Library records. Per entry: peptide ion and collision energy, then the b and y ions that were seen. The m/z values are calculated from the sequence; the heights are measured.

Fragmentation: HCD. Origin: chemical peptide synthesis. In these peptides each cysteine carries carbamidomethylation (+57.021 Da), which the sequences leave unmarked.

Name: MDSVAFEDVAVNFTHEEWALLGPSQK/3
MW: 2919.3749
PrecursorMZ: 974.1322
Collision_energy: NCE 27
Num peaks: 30
147.113 4 y1
247.075 27 b2
275.171 3 y2
334.107 33 b3
433.175 8 b4
459.256 14 y4
504.212 7 b5
516.278 42 y5
629.362 13 y6
742.446 9 y7
748.381 3 y13++
813.483 11 y8
878.936 17 y15++
928.471 17 y16++
963.989 29 y17++
999.562 8 y9
1013.523 21 y18++
1071.037 36 y19++
1128.605 6 y10
1135.558 54 y20++
1209.092 93 y21++
1244.611 100 y22++
1257.647 5 y11
1294.145 12 y23++
1337.661 19 y24++
1394.706 7 y12
1395.174 8 y25++
1495.754 5 y13
1756.865 8 y15
1926.971 2 y17

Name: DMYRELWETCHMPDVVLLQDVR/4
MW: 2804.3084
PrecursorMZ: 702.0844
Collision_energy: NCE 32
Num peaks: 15
175.119 27 y1
274.187 77 y2
389.214 27 y3
517.273 81 y4
630.357 93 y5
743.441 76 y6
761.316 47 b11++
808.366 12 b6
826.836 44 b12++
932.876 100 b14++
982.410 75 b15++
1031.945 47 b16++
1088.487 9 b17++
1123.488 8 b8
1384.566 10 b10

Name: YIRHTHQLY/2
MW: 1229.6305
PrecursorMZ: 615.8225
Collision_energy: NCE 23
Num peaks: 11
182.081 3 y1
295.165 3 y2
423.224 8 y3
468.744 50 b7++
477.749 5 y7++
525.286 100 b8++
560.283 6 y4
570.315 5 b4
661.330 4 y5
671.362 6 b5
808.421 17 b6

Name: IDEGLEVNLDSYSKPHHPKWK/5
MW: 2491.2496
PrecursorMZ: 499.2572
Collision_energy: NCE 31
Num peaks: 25
147.113 23 y1
229.118 34 b2
279.674 8 y4++
333.192 15 y2
358.161 10 b3
415.182 44 b4
465.259 18 y7++
465.582 14 y11+++
503.925 19 y12+++
528.266 19 b5
529.306 10 y8++
541.619 23 y13+++
558.340 34 y4
572.822 12 y9++
579.634 21 y14+++
612.657 12 y15+++
654.354 22 y10++
657.309 24 b6
697.870 54 y11++
755.383 100 y12++
755.387 100 y19+++
756.377 39 b7
811.926 20 y13++
868.947 16 y14++
929.510 18 y7

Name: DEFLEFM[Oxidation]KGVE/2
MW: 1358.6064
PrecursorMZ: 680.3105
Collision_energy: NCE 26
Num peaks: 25
148.060 49 y1
245.077 100 b2
247.129 10 y2
304.150 2 y3
363.678 1 y6++
392.145 93 b3
428.199 1 y7++
432.245 21 y4
484.742 6 y8++
505.229 19 b4
528.739 2 b8++
557.250 17 b9++
558.276 17 y9++
579.281 21 y5
606.784 3 b10++
634.272 11 b5
726.349 39 y6
781.340 4 b6
855.392 52 y7
928.376 4 b7
968.476 32 y8
1056.471 2 b8
1113.492 20 b9
1115.544 10 y9
1212.561 12 b10

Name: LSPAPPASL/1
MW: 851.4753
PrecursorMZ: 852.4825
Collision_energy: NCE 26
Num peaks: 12
201.123 1 b2
298.176 1 b3
369.213 2 b4
387.224 1 y4
466.266 5 b5
484.277 100 y5
555.314 1 y6
563.319 1 b6
634.356 4 b7
652.366 24 y7
721.388 4 b8
739.398 2 y8

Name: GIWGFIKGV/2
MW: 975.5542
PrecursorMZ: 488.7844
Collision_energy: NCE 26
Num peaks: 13
118.086 8 y1
171.113 26 b2
175.108 12 y2
303.203 33 y3
403.732 97 y7++
414.214 13 b4
416.287 18 y4
561.282 10 b5
563.355 25 y5
620.377 98 y6
674.366 7 b6
806.456 100 y7
859.482 7 b8

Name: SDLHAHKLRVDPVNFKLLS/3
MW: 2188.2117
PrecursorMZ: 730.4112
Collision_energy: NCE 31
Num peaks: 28
106.050 5 y1
110.071 20 immonium H
203.066 4 b2
219.134 19 y2
227.108 3 b4++
332.218 2 y3
453.209 21 b4
460.313 5 y4
524.246 20 b5
529.796 3 b9++
579.331 3 b10++
607.381 2 y5
636.844 100 b11++
661.305 7 b6
685.370 8 b12++
734.905 21 b13++
789.400 7 b7
791.926 56 b14++
820.493 9 y7
833.494 5 y14++
865.460 62 b15++
869.012 5 y15++
902.484 5 b8
917.545 12 y8
929.508 30 b16++
986.050 6 b17++
1032.572 3 y9
1272.681 11 b11

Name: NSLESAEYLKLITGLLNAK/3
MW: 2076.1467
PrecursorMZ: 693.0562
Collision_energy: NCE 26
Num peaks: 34
147.113 2 y1
202.082 29 b2
218.150 2 y2
315.166 22 b3
332.193 3 y3
358.719 4 y7++
415.261 1 y8++
444.209 8 b4
445.277 3 y4
531.241 1 b5
535.850 4 y10++
558.361 3 y5
568.285 3 b10++
592.392 2 y11++
615.382 14 y6
624.827 6 b11++
673.924 5 y12++
681.369 6 b12++
716.430 42 y7
731.321 1 b7
731.893 2 b13++
738.445 9 y13++
773.964 14 y14++
817.480 55 y15++
829.514 9 y8
873.488 9 b16++
882.001 100 y16++
938.543 71 y17++
942.598 8 y9
982.059 12 y18++
1007.468 3 b9
1070.693 3 y10
1135.563 2 b10
1248.647 6 b11

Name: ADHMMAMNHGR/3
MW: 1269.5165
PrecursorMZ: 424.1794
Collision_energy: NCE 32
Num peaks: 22
175.119 32 y1
185.103 59 y3++
187.071 7 b2
232.140 88 y2
242.125 15 y4++
307.645 14 y5++
324.130 63 b3
343.164 23 y6++
369.199 77 y3
408.684 23 y7++
455.171 39 b4
474.204 14 y8++
483.242 100 y4
542.734 8 y9++
586.211 36 b5
600.247 3 y10++
614.283 39 y5
657.248 49 b6
685.320 57 y6
788.289 4 b7
816.360 38 y7
947.401 11 y8

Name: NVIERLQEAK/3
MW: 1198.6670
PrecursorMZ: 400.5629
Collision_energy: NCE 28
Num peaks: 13
147.113 18 y1
214.119 11 b2
218.150 26 y2
347.193 2 y3
372.722 8 y6++
437.243 54 y7++
475.251 4 y4
493.785 100 y8++
527.288 4 b9++
543.319 11 y9++
588.335 4 y5
744.436 2 y6
873.479 2 y7

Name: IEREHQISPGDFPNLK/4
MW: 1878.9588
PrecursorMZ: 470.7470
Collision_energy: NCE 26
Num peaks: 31
147.113 2 y1
236.150 14 y4++
243.134 1 b2
260.197 5 y2
309.684 4 y5++
331.842 2 b8+++
364.193 1 b9+++
367.198 1 y6++
374.240 8 y3
383.200 2 b10+++
397.201 11 b6++
399.235 1 b3
421.542 1 b11+++
444.235 1 y8++
453.743 12 b7++
471.293 100 y4
497.259 40 b8++
528.278 1 b4
545.786 1 b9++
574.296 14 b10++
618.361 8 y5
631.810 75 b11++
665.337 5 b5
705.344 3 b12++
733.388 4 y6
790.409 3 y7
793.395 5 b6
887.462 1 y8
906.479 10 b7
993.511 8 b8
1262.612 1 b11

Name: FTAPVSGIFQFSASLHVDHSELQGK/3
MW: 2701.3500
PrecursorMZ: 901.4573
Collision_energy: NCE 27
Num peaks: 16
147.113 5 y1
249.123 5 b2
660.335 4 b7
798.410 14 y7
827.913 6 y15++
891.942 7 y16++
913.437 6 y8
965.476 32 y17++
1012.506 6 y9
1022.018 5 y18++
1050.529 40 y19++
1094.045 72 y20++
1143.579 23 y21++
1192.106 100 y22++
1227.624 30 y23++
1278.630 6 b24++

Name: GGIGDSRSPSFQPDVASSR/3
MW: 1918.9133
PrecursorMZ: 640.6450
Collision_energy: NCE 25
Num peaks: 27
175.119 2 y1
228.134 7 b3
285.156 3 b4
349.183 4 y3
366.188 44 y7++
400.183 4 b5
420.220 10 y4
457.720 2 b10++
519.289 12 y5
531.254 6 b11++
595.283 33 b12++
595.794 20 y11++
634.315 27 y6
643.316 3 b7
643.810 2 b13++
701.323 2 b14++
730.348 5 b8
731.368 100 y7
750.857 2 b15++
760.876 8 y14++
786.376 3 b16++
818.390 9 y15++
846.900 33 y16++
859.427 7 y8
914.433 9 b10
1061.501 11 b11
1189.560 13 b12